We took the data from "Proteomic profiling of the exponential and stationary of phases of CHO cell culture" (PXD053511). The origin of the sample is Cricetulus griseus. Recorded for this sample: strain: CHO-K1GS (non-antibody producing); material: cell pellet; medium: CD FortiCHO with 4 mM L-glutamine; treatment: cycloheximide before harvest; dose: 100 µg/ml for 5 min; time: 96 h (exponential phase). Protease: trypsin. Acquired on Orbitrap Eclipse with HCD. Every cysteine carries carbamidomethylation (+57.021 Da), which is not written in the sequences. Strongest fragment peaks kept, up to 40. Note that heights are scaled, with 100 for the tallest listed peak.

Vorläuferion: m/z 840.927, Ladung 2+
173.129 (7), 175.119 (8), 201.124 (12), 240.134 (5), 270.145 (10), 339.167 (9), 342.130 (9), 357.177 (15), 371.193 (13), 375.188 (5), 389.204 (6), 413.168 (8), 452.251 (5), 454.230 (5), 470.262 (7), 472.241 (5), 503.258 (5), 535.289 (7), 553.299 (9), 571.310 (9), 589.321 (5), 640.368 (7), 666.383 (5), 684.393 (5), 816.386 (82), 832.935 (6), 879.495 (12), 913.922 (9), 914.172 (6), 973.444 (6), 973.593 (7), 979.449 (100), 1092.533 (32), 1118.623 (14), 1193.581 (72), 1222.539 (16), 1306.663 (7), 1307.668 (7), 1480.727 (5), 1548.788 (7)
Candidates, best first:
  VTSSITIYPSESSGPR 99%
Theoretical neutral mass: 1679.8366 Da | Matched intensity: 70% | Order not fixed by the main ion series: V1-T2, P9-E11, S12-P15
Fragment annotation:
- 173.129: a2
- 175.119: y1
- 201.124: b2
- 270.145: b3-H2O
- 357.177: b4-H2O
- 375.188: b4
- 389.204: TSSI internal
- 470.262: b5-H2O
- 503.258: y5
- 571.310: b6-H2O
- 589.321: b6
- 684.393: b7-H2O
- 816.386: y8
- 979.449: y9
- 1092.533: y10
- 1193.581: y11
- 1306.663: y12
- 1307.668: y12+i
- 1480.727: y14